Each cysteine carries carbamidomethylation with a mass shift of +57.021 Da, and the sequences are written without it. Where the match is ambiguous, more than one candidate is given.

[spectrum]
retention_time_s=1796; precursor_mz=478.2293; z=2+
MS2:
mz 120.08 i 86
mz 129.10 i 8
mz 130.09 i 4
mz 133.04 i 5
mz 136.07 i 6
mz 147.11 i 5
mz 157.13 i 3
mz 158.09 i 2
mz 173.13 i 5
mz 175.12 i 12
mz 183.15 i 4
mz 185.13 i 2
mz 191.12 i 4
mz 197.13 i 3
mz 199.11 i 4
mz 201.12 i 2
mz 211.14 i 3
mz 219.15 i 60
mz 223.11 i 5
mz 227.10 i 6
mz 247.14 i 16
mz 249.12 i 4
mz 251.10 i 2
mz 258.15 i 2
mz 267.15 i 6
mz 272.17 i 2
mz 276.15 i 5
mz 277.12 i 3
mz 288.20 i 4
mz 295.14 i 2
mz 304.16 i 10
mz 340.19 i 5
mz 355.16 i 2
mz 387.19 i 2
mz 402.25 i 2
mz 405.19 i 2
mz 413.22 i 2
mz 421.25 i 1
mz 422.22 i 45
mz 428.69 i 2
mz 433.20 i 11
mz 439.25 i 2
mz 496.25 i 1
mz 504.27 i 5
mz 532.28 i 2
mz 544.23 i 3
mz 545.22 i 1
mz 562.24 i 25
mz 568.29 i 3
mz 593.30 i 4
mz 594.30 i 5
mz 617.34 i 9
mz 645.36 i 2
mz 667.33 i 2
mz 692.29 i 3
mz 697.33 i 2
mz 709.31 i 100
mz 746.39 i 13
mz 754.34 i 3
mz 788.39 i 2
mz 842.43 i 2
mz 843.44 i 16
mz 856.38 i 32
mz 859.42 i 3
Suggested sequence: VFFEEER (confident, 99%)
Mods: none
Molecular formula: C44H62N10O14
Precursor mass error: -0.7 ppm
Matched intensity: 63%
Protein match: Protein lin-9 (lin-9, P30630)
Precursor neutral mass: 954.444 Da
Order not fixed by the main ion series: none
Annotation:
y1: 175.12
y2: 304.16
y3: 433.20
y4: 562.24
y5: 709.31
y5++: 355.16
y6: 856.38
y6++: 428.69
b2: 247.14
y1-NH3: 158.09
y4-H2O: 544.23
y4-NH3: 545.22
y5-NH3: 692.29
a2: 219.15
internal FE-CO: 249.12
internal FF-CO: 267.15
internal FE: 277.12
internal FF: 295.14
F immonium: 120.08

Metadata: Sample origin: Caenorhabditis elegans. Recorded for this sample: material: embryos; treatment: heat stress (26 °C); extract: GFP-Trap immunoprecipitation. Protease for the digest: trypsin. Spectra from Orbitrap Exploris 480, fragmentation method HCD.